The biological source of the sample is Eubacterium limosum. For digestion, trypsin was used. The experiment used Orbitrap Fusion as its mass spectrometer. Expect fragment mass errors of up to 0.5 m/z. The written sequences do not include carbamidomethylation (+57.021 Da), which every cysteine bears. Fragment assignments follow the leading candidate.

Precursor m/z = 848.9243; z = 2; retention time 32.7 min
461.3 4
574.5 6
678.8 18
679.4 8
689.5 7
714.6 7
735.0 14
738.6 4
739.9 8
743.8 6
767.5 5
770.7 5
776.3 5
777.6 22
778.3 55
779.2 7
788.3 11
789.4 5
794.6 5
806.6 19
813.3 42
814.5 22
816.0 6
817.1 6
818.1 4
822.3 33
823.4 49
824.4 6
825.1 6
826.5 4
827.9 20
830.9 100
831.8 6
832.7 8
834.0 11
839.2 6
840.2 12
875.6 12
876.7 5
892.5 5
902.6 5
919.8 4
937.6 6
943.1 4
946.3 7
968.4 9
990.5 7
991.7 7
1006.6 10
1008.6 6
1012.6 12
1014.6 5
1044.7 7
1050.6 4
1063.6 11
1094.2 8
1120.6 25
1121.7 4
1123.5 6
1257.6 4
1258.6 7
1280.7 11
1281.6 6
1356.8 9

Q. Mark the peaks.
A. 461.3 -> y4, 574.5 -> y5, 689.5 -> y6, 875.6 -> y8, 1006.6 -> y9, 1063.6 -> y10, 1120.6 -> y11, 1280.7 -> y12, 714.6 -> y13++, 822.3 -> b8, 1008.6 -> b10, 1123.5 -> b11, 990.5 -> b10-H2O, 840.2 -> precursor-H2O++, 876.7 -> y8 M+1, 1121.7 -> y11 M+1, 1281.6 -> y12 M+1

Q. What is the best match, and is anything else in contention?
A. IGVFCGGMSVDLSQVK (prob. 0.99)

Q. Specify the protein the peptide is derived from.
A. Lipoprotein (B2M23_14800, A0AAC9QVY1), residues 66 to 81 (other genes whose proteins hold it: 1).